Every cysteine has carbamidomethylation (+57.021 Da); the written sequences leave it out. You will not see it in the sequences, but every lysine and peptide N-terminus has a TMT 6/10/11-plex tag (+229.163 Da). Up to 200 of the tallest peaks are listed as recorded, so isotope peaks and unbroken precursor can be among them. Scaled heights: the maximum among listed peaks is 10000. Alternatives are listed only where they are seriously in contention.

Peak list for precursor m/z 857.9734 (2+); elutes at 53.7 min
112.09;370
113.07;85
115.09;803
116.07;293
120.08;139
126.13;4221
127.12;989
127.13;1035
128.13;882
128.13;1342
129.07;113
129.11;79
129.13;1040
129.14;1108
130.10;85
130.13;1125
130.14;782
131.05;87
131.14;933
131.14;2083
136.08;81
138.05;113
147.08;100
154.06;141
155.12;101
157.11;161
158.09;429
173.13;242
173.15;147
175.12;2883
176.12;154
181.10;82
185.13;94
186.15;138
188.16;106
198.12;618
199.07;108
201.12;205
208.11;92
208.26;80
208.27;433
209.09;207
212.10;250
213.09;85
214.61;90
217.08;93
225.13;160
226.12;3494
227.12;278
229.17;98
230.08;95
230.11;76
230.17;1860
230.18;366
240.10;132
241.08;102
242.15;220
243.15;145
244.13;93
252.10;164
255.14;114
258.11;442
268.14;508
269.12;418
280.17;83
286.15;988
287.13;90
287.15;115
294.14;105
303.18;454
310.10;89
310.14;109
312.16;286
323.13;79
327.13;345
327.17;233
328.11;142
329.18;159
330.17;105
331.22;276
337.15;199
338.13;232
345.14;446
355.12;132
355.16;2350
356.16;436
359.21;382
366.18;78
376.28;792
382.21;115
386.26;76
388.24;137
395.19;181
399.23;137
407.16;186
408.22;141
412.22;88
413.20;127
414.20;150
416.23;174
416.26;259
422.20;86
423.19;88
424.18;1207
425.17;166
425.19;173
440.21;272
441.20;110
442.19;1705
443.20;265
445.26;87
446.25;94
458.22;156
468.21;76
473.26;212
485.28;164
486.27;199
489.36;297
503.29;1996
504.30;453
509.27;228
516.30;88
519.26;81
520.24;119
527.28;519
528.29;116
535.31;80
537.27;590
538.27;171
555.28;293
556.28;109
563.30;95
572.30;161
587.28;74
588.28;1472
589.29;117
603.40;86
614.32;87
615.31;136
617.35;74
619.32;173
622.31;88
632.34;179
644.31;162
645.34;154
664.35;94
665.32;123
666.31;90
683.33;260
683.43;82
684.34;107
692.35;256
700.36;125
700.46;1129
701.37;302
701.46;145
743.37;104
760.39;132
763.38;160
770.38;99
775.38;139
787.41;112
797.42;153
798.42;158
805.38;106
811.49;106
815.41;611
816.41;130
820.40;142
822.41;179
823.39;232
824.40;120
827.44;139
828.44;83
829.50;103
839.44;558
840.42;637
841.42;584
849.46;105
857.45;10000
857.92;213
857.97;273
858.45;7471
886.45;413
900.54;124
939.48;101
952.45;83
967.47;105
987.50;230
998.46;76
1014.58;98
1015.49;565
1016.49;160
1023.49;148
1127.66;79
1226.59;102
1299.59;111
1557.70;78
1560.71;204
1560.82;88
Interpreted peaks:
y1 +K	376.28
y2 +L	489.36
y3 +N	603.40
y4 +P	700.46
y5 +E	829.50
y6 +A	900.54
y7 +N	1014.58
y8 +L	1127.66
b1 +E	359.21
b2 +N	473.26
b3 +D	588.28
b4 +L	701.37
b5 +N	815.41
b6 +A	886.45
b7 +E	1015.49
b9 +PN	1226.59
y4-NH3	683.43
y5-H2O	811.49
b7-NH3	998.46
a1	331.22
a2	445.26
a5	787.41
a6	858.45
a7	987.50
precursor-NH3^2	849.46
precursor^2	857.97
tag ion	230.17
reporter	126.13
reporter	127.12
reporter	127.13
reporter	128.13
reporter	128.13
reporter	129.13
reporter	129.14
reporter	130.13
reporter	130.14
reporter	131.14
reporter	131.14
b3 13C	589.29
y4 13C	701.46
b5 13C	816.41
b7 13C	1016.49
Top hit: ENDLNAEPNLK, 99%
Modified residues: only the fixed ones
Elemental formula: C68[13C]8H125N17[15N]2O25
Mass error: +1.1 ppm
Intensity explained: 39%
Bond coverage: 10 of 10
From protein: Biorientation of chromosomes in cell division protein 1-like 1 (BOD1L1, Q8NFC6)
Species: Homo sapiens
Precursor neutral mass: 1713.932 Da
Probably co-isolated: GEFEAGFETGGQTR, 2+, precursor 857.92. Ions: y1 175.12, b2 416.23, b3 563.30, y6 619.32, b4 692.35, b5 763.38, b6 820.40, y9 952.45, b7 967.47, y10 1023.49, y12 1299.59

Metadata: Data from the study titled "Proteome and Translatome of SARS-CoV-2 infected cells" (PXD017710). Material from Homo sapiens was analysed. The sample: run type: fraction series; material: cells; fraction: 2. The protein sample was treated with trypsin for digestion. Setup: Q Exactive HF, HCD.